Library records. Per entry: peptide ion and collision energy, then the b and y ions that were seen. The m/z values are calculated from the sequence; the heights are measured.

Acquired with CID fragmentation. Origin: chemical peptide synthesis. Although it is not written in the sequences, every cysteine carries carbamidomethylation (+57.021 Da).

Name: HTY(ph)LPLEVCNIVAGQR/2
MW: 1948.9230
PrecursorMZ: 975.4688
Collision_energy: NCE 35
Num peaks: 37
360.199 100 y(3)
431.236 180 y(4)
459.235 20 y(8)(2+)
482.144 180 b(3)
530.305 210 y(5)
573.290 20 y(10)(2+)
595.228 440 b(4)
597.257 20 b(9)(2+)
643.389 80 y(6)
654.278 20 b(10)(2+)
678.359 60 y(12)(2+)
692.280 20 b(5)
734.901 30 y(13)(2+)
757.432 140 y(7)
760.354 30 b(12)(2+)
795.873 20 b(13)(2+)
805.364 200 b(6)
824.384 30 b(14)(2+)
888.413 30 b(15)(2+)
906.939 70 y(15)(2+)
917.462 599 y(8)
934.407 190 b(7)
1016.531 370 y(9)
1033.475 180 b(8)
1145.573 280 y(10)
1193.506 70 b(9)
1258.657 50 y(11)
1307.549 50 b(10)
1355.710 999 y(12)
1420.633 130 b(11)
1468.794 200 y(13)
1519.702 180 b(12)
1590.739 110 b(13)
1647.760 20 b(14)
1711.824 110 y(14)
1775.819 50 b(15)
1812.871 20 y(15)

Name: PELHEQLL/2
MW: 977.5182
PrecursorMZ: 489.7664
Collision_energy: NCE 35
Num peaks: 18
227.103 60 b(2)
239.126 20 b(4)(2+)
245.186 120 y(2)
303.648 10 b(5)(2+)
340.187 230 b(3)
367.677 460 b(6)(2+)
373.245 40 y(3)
376.719 20 y(6)(2+)
424.219 999 b(7)(2+)
441.240 20 y(7)(2+)
477.246 140 b(4)
502.287 20 y(4)
606.288 100 b(5)
639.346 30 y(5)
734.347 320 b(6)
752.430 50 y(6)
847.431 170 b(7)
881.473 20 y(7)

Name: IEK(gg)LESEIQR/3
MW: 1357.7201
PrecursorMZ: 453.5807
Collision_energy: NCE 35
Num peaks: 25
175.119 80 y(1)
208.634 40 y(3)(2+)
243.134 270 b(2)
273.156 10 y(4)(2+)
299.682 60 b(4)(2+)
303.178 320 y(2)
316.672 250 y(5)(2+)
364.203 220 b(5)(2+)
381.193 50 y(6)(2+)
407.719 130 b(6)(2+)
416.262 609 y(3)
437.735 90 y(7)(2+)
472.240 140 b(7)(2+)
485.272 100 b(3)
528.782 80 b(8)(2+)
545.304 190 y(4)
558.804 999 y(8)(2+)
592.812 40 b(9)(2+)
598.356 130 b(4)
623.325 180 y(9)(2+)
632.336 400 y(5)
727.398 170 b(5)
761.379 60 y(6)
814.430 30 b(6)
943.473 60 b(7)

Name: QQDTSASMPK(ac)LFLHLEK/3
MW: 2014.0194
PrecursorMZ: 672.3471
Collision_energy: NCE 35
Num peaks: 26
257.124 20 b(2)
276.155 20 y(2)
389.239 30 y(3)
393.729 20 y(6)(2+)
450.271 20 y(7)(2+)
526.298 100 y(4)
583.850 360 y(9)(2+)
615.295 10 b(11)(2+)
631.268 10 b(6)
639.382 60 y(5)
649.370 90 y(10)(2+)
692.886 180 y(11)(2+)
728.405 300 y(12)(2+)
771.921 999 y(13)(2+)
786.451 90 y(6)
813.901 60 b(14)(2+)
822.445 300 y(14)(2+)
849.341 10 b(8)
870.443 20 b(15)(2+)
879.958 609 y(15)(2+)
899.535 60 y(7)
934.964 30 b(16)(2+)
943.988 20 y(16)(2+)
946.393 20 b(9)
1069.641 20 y(8)
1166.693 150 y(9)

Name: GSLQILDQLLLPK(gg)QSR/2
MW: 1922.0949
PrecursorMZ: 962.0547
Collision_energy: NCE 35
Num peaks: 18
390.210 10 y(3)
499.287 10 b(5)
612.372 10 b(6)
632.347 10 y(4)
712.915 20 y(11)(2+)
727.398 20 b(7)
729.400 999 y(5)
842.484 270 y(6)
855.457 20 b(8)
933.544 20 y(15)(2+)
955.568 30 y(7)
968.541 30 b(9)
1068.652 50 y(8)
1081.625 140 b(10)
1194.709 220 b(11)
1196.711 50 y(9)
1311.738 50 y(10)
1424.822 40 y(11)

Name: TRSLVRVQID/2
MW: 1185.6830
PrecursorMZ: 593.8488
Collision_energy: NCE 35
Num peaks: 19
247.129 77 y(2)
258.156 154 b(2)
345.188 26 b(3)
357.224 230 b(6)(2+)
406.759 128 b(7)(2+)
458.272 77 b(4)
465.274 26 y(8)(2+)
470.788 999 b(8)(2+)
474.256 51 y(4)
527.330 973 b(9)(2+)
543.325 154 y(9)(2+)
557.341 256 b(5)
630.357 128 y(5)
713.442 51 b(6)
729.425 154 y(6)
812.510 26 b(7)
842.509 128 y(7)
929.541 717 y(8)
940.569 51 b(8)

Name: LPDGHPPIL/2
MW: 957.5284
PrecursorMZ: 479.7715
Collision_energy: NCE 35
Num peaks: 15
211.144 40 b(2)
288.679 130 y(5)(2+)
326.171 20 b(3)
342.239 20 y(3)
357.682 110 b(7)(2+)
414.224 659 b(8)(2+)
423.229 999 y(8)(2+)
439.292 360 y(4)
520.251 260 b(5)
617.304 30 b(6)
633.372 20 y(6)
714.357 30 b(7)
748.399 150 y(7)
827.441 150 b(8)
845.452 100 y(8)

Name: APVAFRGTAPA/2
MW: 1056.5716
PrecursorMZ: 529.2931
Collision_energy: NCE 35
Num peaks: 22
169.097 40 b(2)
187.108 410 y(2)
258.145 70 y(3)
268.166 100 b(3)
321.690 20 b(6)(2+)
339.203 90 b(4)
395.714 60 y(8)(2+)
400.724 30 b(8)(2+)
416.214 70 y(5)
436.243 270 b(9)(2+)
445.248 50 y(9)(2+)
484.769 270 b(10)(2+)
486.271 120 b(5)
493.775 420 y(10)(2+)
572.315 40 y(6)
642.372 60 b(6)
699.394 20 b(7)
719.383 200 y(7)
790.421 220 y(8)
800.441 250 b(8)
871.478 999 b(9)
889.489 180 y(9)

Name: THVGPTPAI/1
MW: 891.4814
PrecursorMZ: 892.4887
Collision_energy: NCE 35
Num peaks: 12
300.192 470 y(3)
338.182 120 b(3)
395.204 30 b(4)
401.239 20 y(4)
492.257 50 b(5)
498.292 150 y(5)
555.314 440 y(6)
593.304 410 b(6)
654.382 989 y(7)
690.357 10 b(7)
761.394 999 b(8)
791.441 30 y(8)

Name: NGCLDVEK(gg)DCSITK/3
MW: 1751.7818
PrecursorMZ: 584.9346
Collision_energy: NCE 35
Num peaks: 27
172.072 30 b(2)
248.160 90 y(2)
304.657 20 y(5)(2+)
332.102 150 b(3)
361.245 30 y(3)
362.171 30 y(6)(2+)
445.186 30 b(4)
448.277 110 y(4)
483.240 500 y(7)(2+)
515.735 40 b(8)(2+)
547.761 350 y(8)(2+)
560.213 190 b(5)
573.248 529 b(9)(2+)
597.295 290 y(9)(2+)
608.307 160 y(5)
653.264 10 b(10)(2+)
654.809 699 y(10)(2+)
659.282 70 b(6)
711.351 999 y(11)(2+)
723.334 310 y(6)
753.322 50 b(12)(2+)
788.324 50 b(7)
791.366 629 y(12)(2+)
803.845 40 b(13)(2+)
819.877 320 y(13)(2+)
965.472 40 y(7)
1094.515 10 y(8)

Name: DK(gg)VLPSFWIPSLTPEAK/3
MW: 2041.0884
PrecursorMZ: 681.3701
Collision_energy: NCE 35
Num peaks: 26
218.150 10 y(2)
421.735 599 y(8)(2+)
444.245 80 y(4)
457.241 60 b(3)
478.277 50 y(9)(2+)
544.282 290 b(8)(2+)
545.293 70 y(5)
570.325 160 b(4)
571.316 40 y(10)(2+)
600.824 889 b(9)(2+)
649.351 40 b(10)(2+)
658.377 50 y(6)
667.377 20 b(5)
736.893 60 y(13)(2+)
745.409 80 y(7)
749.409 50 b(12)(2+)
754.409 20 b(6)
793.435 10 y(14)(2+)
799.932 130 b(13)(2+)
842.462 999 y(8)
842.969 380 y(15)(2+)
901.478 50 b(7)
948.499 10 b(16)(2+)
955.546 20 y(9)
1087.557 200 b(8)
1200.641 170 b(9)

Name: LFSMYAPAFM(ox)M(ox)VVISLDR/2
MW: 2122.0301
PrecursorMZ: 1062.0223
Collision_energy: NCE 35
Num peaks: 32
348.192 20 b(3)
403.230 20 y(3)
490.262 180 y(4)
548.280 120 y(9)(2+)
603.346 100 y(5)
642.296 60 b(5)
702.414 60 y(6)
705.860 120 y(12)(2+)
713.333 160 b(6)
741.378 100 y(13)(2+)
801.483 20 y(7)
810.385 20 b(7)
822.910 30 y(14)(2+)
881.423 40 b(8)
888.430 110 y(15)(2+)
931.946 90 y(16)(2+)
948.518 80 y(8)
1005.480 30 y(17)(2+)
1028.491 60 b(9)
1095.554 110 y(9)
1175.526 20 b(10)
1242.622 70 y(10)
1313.659 30 y(11)
1322.562 20 b(11)
1410.712 999 y(12)
1421.630 70 b(12)
1481.749 200 y(13)
1520.699 60 b(13)
1633.783 110 b(14)
1644.812 50 y(14)
1720.815 20 b(15)
1948.926 10 b(17)